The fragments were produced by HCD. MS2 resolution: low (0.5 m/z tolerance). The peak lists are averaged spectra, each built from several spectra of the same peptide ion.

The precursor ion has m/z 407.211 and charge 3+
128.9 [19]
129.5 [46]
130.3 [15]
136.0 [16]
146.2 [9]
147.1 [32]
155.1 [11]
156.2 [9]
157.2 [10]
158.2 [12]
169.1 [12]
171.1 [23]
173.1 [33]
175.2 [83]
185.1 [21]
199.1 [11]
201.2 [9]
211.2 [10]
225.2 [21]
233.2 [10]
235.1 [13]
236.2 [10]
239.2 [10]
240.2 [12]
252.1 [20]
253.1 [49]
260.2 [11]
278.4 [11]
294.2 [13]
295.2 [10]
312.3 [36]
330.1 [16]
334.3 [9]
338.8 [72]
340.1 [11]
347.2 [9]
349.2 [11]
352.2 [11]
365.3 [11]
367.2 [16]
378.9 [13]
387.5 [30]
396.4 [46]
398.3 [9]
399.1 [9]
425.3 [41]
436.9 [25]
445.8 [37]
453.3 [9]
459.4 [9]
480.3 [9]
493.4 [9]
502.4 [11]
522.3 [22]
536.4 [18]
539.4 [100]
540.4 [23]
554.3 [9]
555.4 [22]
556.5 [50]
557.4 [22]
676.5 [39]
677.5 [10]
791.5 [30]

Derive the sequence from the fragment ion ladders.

Precursor (3+) at m/z 407.211: neutral mass 1218.611 Da.

Take water plus a proton (19.018) as the start and read the y series from the C-terminus:
y1 175.2: +156.2 = R
y2 312.3: +137.1 = H
y3 425.3: +113.0 = L/I
y4 539.4: +114.1 = N
y5 676.5: +137.1 = H
y6 791.5: +115.0 = D
MH+ - last y ion: 428.1 = a gap of unknown composition

The steps fix [428.1 Da]DHNLHR, where a mass stands for residues that they leave open. Mass does not tell L from I, so L stands for either.

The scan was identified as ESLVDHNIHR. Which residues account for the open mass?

428.1 Da is ESLV, whose residues add up to 428.227.
Whole peptide: calculated 1218.611 Da, measured 1218.611.

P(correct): 0.99
What each peak is:
175.2	y1
312.3	y2
425.3	y3
539.4	y4
676.5	y5
338.8	y5 2+
791.5	y6
396.4	y6 2+
445.8	y7 2+
502.4	y8 2+
398.3	b7 2+
158.2	y1-NH3
294.2	y2-H2O
522.3	y4-NH3
199.1	b2-H2O
540.4	y4 13C
677.5	y5 13C